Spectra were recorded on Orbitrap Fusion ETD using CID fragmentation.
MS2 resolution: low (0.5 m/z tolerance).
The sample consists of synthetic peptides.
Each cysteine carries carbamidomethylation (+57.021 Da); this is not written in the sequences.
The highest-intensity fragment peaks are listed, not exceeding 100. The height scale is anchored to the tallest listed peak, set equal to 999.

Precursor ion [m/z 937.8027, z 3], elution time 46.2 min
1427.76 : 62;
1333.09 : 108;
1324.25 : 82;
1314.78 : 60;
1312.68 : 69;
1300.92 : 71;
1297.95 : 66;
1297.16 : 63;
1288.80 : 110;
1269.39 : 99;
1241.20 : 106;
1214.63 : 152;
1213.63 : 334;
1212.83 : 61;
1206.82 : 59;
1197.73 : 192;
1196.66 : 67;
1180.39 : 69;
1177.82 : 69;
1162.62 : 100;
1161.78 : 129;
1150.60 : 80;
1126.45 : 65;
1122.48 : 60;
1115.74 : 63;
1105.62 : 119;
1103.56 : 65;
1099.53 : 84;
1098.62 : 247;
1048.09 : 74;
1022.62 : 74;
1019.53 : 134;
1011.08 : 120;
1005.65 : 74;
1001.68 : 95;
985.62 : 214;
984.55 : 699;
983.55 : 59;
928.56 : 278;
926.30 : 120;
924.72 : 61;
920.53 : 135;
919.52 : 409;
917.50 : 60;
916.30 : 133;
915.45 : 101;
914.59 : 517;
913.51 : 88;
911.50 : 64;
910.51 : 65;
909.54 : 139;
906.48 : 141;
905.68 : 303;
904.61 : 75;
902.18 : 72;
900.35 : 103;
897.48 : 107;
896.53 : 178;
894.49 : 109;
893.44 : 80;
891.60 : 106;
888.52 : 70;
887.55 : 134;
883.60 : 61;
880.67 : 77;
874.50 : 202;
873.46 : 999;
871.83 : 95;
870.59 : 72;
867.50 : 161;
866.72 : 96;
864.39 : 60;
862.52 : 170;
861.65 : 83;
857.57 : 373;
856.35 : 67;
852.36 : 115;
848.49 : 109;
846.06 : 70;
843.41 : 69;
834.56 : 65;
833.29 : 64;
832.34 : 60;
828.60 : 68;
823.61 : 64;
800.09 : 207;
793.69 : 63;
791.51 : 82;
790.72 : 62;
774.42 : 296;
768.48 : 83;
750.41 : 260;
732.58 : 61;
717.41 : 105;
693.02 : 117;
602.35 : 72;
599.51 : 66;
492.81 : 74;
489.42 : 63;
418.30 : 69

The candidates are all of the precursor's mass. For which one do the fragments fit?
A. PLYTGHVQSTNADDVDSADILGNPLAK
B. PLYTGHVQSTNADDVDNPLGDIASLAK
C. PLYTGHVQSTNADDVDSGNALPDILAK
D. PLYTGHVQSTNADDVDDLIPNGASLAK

Option B: PLYTGHVQSTNADDVDNPLGDIASLAK.

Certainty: 0.99
Interpreted peaks: 984.55 y10; 914.59 b17^2+; 857.57 b16^2+; 1213.63 y12; 905.68 y26^3+ or b17-H2O^2+; 774.42 y8; 750.41 b7-H2O or b14^2+; 1098.62 y11; 985.62 y10 iso1; 800.09 b15^2+; 1197.73 b23^2+; 896.53 b8; 1214.63 y12 iso1; 887.55 y9; 1019.53 b19^2+; 1105.62 b21^2+; 693.02 b13^2+; 1288.80 b25-H2O^2+; 848.49 b16-H2O^2+; 1333.09 b26^2+; 897.48 b8 iso1; 1241.20 b24^2+; 717.41 y7; 1099.53 y11 iso1; 768.48 b7; 1324.25 b26-H2O^2+; 1048.09 b20^2+; 1022.62 y20^2+; 602.35 y6; 888.52 y9 iso1; 1312.68 y13; 418.30 y4; 1196.66 y12-NH3; 489.42 y5; 1427.76 y14; 864.39 y17^2+; 983.55 b9